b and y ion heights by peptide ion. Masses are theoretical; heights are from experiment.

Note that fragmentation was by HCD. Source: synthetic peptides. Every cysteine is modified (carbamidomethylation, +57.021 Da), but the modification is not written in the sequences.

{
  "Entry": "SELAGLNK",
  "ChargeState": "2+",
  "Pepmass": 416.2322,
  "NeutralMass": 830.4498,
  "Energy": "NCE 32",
  "peak_list": {"147.113": [80, "y1"], "217.082": [1000, "b2"], "261.156": [530, "y2"], "330.166": [120, "b3"], "374.240": [90, "y3"], "431.261": [500, "y4"], "502.298": [740, "y5"], "615.382": [780, "y6"], "744.425": [30, "y7"]}
}

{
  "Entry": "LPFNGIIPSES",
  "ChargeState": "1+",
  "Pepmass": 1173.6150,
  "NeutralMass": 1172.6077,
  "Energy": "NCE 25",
  "peak_list": {"419.177": [110, "y4"], "472.255": [30, "b4"], "529.277": [170, "b5"], "532.261": [120, "y5"], "642.361": [470, "b6"], "755.445": [1000, "b7"], "852.498": [40, "b8"], "1068.572": [110, "b10"]}
}

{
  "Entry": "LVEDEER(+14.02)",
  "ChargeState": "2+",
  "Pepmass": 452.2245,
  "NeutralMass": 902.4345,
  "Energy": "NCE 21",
  "peak_list": {"189.135": [20, "y1"], "213.160": [380, "b2"], "318.177": [30, "y2"], "342.202": [30, "b3"], "346.148": [20, "y5++"], "395.682": [40, "y6++"], "447.220": [30, "y3"], "457.229": [10, "b4"], "562.247": [120, "y4"], "691.289": [1000, "y5"], "790.358": [110, "y6"]}
}

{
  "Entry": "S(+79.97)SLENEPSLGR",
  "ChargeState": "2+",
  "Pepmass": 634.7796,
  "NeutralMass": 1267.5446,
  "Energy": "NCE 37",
  "peak_list": {"175.119": [240, "y1"], "232.140": [90, "y2"], "345.224": [60, "y3"], "432.257": [70, "y4"], "529.309": [1000, "y5"], "658.352": [190, "y6"], "772.395": [490, "y7"], "901.437": [330, "y8"]}
}

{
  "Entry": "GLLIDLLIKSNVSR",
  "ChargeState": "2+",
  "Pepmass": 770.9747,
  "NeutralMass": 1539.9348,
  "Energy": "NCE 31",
  "peak_list": {"171.113": [190, "b2"], "175.119": [230, "y1"], "262.151": [30, "y2"], "284.197": [790, "b3"], "361.219": [30, "y3"], "397.281": [130, "b4"], "402.240": [20, "y7++"], "458.782": [30, "y8++"], "475.262": [50, "y4"], "512.308": [410, "b5"], "515.324": [220, "y9++"], "562.294": [600, "y5"], "572.838": [180, "y10++"], "625.392": [360, "b6"], "629.380": [380, "y11++"], "685.922": [370, "y12++"], "690.389": [800, "y6"], "738.476": [270, "b7"], "803.473": [1000, "y7"], "851.560": [50, "b8"], "916.557": [800, "y8"], "1029.641": [370, "y9"], "1144.668": [900, "y10"], "1257.753": [320, "y11"]}
}

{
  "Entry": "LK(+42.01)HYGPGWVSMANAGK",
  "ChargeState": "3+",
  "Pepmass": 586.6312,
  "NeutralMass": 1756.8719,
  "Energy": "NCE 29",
  "peak_list": {"147.113": [30, "y1"], "204.134": [40, "y2"], "275.171": [60, "y3"], "284.197": [30, "b2"], "339.666": [30, "y7++"], "389.214": [90, "y4"], "398.211": [30, "b7++"], "421.256": [70, "b3"], "460.251": [220, "y5"], "482.239": [40, "y9++"], "491.251": [320, "b8++"], "540.785": [70, "b9++"], "559.277": [30, "y11++"], "584.319": [70, "b4"], "591.292": [200, "y6"], "641.341": [80, "b5"], "678.324": [1000, "y7"], "777.392": [270, "y8"], "795.415": [190, "b7"], "963.472": [40, "y9"], "981.494": [320, "b8"], "1020.493": [30, "y10"], "1080.562": [40, "b9"]}
}

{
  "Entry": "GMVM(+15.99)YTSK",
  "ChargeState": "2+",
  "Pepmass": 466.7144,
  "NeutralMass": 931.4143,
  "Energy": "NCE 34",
  "peak_list": {"147.113": [250, "y1"], "189.069": [770, "b2"], "234.145": [550, "y2"], "288.138": [170, "b3"], "335.193": [580, "y3"], "372.683": [140, "y6++"], "435.173": [40, "b4"], "438.204": [10, "y7++"], "498.256": [880, "y4"], "645.291": [1000, "y5"], "744.360": [740, "y6"]}
}

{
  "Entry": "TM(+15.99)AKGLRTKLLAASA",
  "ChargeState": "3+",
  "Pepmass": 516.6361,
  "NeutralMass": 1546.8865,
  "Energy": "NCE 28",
  "peak_list": {"177.087": [850, "y2"], "248.124": [70, "y3"], "249.090": [160, "b2"], "319.161": [10, "y4"], "320.127": [60, "b3"], "387.718": [30, "b7++"], "502.289": [60, "b9++"], "550.843": [40, "y11++"], "558.832": [80, "b10++"], "614.890": [50, "y12++"], "615.374": [190, "b11++"], "650.409": [470, "y13++"], "650.892": [650, "b12++"], "686.411": [1000, "b13++"], "723.927": [30, "y14++"], "729.927": [260, "b14++"]}
}

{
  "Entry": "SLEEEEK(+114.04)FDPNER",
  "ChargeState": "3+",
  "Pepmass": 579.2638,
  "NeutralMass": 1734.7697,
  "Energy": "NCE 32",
  "peak_list": {"175.119": [80, "y1"], "201.123": [190, "b2"], "258.132": [50, "y4++"], "304.162": [20, "y2"], "330.166": [40, "b3"], "418.204": [50, "y3"], "510.249": [50, "y7++"], "515.257": [1000, "y4"], "588.251": [10, "b5"], "630.284": [310, "y5"], "703.813": [20, "y10++"], "768.334": [30, "y11++"], "777.353": [320, "y6"], "1019.490": [70, "y7"], "1148.533": [40, "y8"], "1277.576": [20, "y9"]}
}

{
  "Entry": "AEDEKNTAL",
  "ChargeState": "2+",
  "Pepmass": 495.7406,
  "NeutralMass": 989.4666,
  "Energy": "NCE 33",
  "peak_list": {"132.102": [820, "y1"], "201.087": [1000, "b2"], "203.139": [250, "y2"], "316.114": [200, "b3"], "546.325": [210, "y5"], "687.294": [240, "b6"], "788.342": [540, "b7"], "790.394": [520, "y7"], "859.379": [200, "b8"]}
}